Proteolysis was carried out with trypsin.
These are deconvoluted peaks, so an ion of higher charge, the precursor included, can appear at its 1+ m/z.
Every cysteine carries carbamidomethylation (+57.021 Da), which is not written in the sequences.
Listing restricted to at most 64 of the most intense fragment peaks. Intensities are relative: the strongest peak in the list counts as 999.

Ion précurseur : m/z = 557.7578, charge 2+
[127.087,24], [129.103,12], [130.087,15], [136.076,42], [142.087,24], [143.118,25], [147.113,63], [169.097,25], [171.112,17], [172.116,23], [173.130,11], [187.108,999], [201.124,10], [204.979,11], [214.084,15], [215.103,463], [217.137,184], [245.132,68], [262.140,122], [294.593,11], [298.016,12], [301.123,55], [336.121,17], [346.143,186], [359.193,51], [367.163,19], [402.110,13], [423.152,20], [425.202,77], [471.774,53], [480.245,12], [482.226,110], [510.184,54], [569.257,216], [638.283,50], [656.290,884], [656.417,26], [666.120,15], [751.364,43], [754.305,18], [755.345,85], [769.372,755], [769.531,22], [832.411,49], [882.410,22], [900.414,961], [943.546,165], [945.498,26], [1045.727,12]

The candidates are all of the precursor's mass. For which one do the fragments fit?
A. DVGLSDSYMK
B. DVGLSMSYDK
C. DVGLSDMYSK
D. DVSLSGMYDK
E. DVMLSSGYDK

E, namely DVMLSSGYDK.

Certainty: high
Marked peaks: 187.11 a2 | 900.41 y8 | 656.29 y6 | 769.37 y7 | 215.10 b2 | 569.26 y5 | 346.14 b3 | 217.14 ML-CO internal | 262.14 y2 | 482.23 y4 | 425.20 y3 | 245.13 ML internal | 147.11 y1 | 638.28 y6-H2O | 751.36 y7-H2O | 136.08 imm. Y | 882.41 y8-H2O | 423.15 SGYD internal | 336.12 GYD internal | 130.09 y1-NH3 | 129.10 y1-H2O | 173.13 LS-CO internal | 201.12 LS internal